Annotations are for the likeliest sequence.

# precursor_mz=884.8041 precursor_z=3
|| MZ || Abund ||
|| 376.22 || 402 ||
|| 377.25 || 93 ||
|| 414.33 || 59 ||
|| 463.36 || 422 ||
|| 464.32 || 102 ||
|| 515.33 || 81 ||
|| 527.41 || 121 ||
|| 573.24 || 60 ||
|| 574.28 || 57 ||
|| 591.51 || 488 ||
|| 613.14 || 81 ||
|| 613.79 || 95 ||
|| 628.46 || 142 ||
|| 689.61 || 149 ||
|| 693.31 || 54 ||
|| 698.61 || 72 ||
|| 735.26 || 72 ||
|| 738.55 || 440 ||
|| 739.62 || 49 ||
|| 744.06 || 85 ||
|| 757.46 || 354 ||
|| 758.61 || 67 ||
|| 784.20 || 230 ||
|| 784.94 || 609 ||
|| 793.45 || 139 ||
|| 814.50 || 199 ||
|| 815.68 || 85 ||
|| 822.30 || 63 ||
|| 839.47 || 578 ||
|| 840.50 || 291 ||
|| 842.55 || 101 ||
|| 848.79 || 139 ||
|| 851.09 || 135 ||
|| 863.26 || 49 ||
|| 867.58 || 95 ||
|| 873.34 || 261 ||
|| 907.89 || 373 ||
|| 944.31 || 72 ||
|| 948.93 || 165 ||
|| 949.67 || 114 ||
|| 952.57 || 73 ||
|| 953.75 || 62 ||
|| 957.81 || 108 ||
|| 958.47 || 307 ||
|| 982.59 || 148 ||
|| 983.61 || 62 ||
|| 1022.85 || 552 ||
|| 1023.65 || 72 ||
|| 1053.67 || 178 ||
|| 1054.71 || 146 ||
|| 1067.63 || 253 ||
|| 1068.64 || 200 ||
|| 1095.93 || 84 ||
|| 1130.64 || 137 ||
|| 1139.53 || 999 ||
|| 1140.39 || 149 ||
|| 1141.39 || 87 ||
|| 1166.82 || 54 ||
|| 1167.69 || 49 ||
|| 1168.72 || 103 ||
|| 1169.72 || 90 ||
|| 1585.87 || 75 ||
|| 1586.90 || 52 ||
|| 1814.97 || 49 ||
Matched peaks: 376.22: y(1)+ +K[+229.1629], 463.36: y(2)+ +S, 591.51: y(3)+ +Q, 738.55: y(4)+ +F, 839.47: y(5)+ +T, 952.57: y(6)+ +I, 1067.63: y(7)+ +D, 1166.82: y(8)+ +V, 414.33: b(2)+ +[+229.1629]-AL, 515.33: b(3)+ +T, 628.46: b(4)+ +L, 757.46: b(5)+ +E, 814.50: b(6)+ +G, 982.59: b(8)+ +PA, 1053.67: b(9)+ +A, 527.41: b(9)++, 1168.72: b(10)+ +D, 613.79: b(11)++ +G, 693.31: b(12)++ +C[+57.0215], 744.06: b(13)++ +T, 1585.87: b(14)+ +V, 793.45: b(14)++, 851.09: b(15)++ +D, 907.89: b(16)++ +I, 958.47: b(17)++ +T, 1095.93: b(19)++ +FQ, 1139.53: b(20)++ +S, 1022.85: b(18)-H2O++, 948.93: y(16)++ or b(17)-H2O++, 377.25: y(1)+ 13C, 464.32: y(2)+ 13C, 739.62: y(4)+ 13C, 758.61: b(5)+ 13C, 815.68: b(6)+ 13C, 840.50: y(5)+ 13C, 983.61: b(8)+ 13C, 1054.71: b(9)+ 13C, 1068.64: y(7)+ 13C, 1169.72: b(10)+ 13C, 1586.90: b(14)+ 13C
Peptide: [+229.1629]-ALTLEGPAADGC[+57.0215]TVDITFQSK[+229.1629]
Estimated confidence: 99%
Mods: a TMT 6/10/11-plex tag on the N-terminus, carbamidomethylation on C12 and a TMT 6/10/11-plex tag on K21; Error: +0.9 ppm; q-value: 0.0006; Organism: Paratrimastix pyriformis; Measured neutral mass: 2651.390 Da; Peptide ends: one end was not made by the enzyme

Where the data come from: The origin of the sample is Paratrimastix pyriformis. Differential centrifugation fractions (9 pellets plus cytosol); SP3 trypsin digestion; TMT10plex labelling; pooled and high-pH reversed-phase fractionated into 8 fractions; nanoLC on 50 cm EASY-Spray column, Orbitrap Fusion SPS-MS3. The peptides result from digestion with trypsin. Measured on Orbitrap Fusion (CID). Low-resolution MS/MS; allow 0.5 m/z on fragment masses.